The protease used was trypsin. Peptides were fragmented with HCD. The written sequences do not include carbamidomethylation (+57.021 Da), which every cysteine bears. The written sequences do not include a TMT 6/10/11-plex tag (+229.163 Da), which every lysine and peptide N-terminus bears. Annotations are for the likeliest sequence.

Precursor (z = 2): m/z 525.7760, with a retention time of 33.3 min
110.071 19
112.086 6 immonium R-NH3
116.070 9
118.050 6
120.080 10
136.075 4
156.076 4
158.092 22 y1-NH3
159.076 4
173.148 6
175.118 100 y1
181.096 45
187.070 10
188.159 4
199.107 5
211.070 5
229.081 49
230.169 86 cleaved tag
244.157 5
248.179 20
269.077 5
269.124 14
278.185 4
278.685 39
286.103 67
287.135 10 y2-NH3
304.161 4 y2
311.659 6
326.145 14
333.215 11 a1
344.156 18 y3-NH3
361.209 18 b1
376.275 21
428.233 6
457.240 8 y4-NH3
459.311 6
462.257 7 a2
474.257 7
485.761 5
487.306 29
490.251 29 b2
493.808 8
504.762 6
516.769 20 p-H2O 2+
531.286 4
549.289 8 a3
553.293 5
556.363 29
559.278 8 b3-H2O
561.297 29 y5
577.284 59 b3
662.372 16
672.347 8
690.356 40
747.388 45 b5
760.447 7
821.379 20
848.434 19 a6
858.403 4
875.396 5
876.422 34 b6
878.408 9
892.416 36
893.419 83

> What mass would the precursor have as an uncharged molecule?
1049.537 Da, i.e. (m/z − 1.00728) × 2.

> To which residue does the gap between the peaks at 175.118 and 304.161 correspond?
Observed 129.043, residue mass 129.043, matched to glutamate (E).

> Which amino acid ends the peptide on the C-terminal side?
R, that is, arginine.

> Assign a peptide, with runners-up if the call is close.
- MESLGER	95%